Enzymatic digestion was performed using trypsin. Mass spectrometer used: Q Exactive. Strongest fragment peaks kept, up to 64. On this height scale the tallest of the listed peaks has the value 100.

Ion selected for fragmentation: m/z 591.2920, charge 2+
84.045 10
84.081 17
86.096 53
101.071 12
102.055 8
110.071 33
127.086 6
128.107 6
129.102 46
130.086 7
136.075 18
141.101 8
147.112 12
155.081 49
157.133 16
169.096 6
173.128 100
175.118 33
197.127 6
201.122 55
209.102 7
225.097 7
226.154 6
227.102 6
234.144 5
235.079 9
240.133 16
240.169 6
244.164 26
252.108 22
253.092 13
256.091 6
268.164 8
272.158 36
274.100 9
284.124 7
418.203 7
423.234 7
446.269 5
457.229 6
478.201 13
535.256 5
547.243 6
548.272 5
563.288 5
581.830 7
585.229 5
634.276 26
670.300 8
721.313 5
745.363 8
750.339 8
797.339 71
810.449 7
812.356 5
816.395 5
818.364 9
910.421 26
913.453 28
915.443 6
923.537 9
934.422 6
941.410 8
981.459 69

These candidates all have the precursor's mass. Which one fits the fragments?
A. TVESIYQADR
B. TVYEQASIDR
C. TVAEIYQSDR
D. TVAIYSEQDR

It is D, TVAIYSEQDR. b and y ions matched to peaks: 3 for A, 3 for B, 5 for C and 9 for D.

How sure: 0.99
Ions assigned: 84.05 (imm E-H2O); 86.10 (imm L/I); 101.07 (imm Q); 102.06 (imm E); 136.08 (imm Y); 173.13 (a2); 175.12 (y1); 201.12 (b2); 244.16 (a3); 272.16 (b3); 418.20 (y3); 547.24 (y4); 634.28 (y5); 797.34 (y6); 910.42 (y7); 981.46 (y8)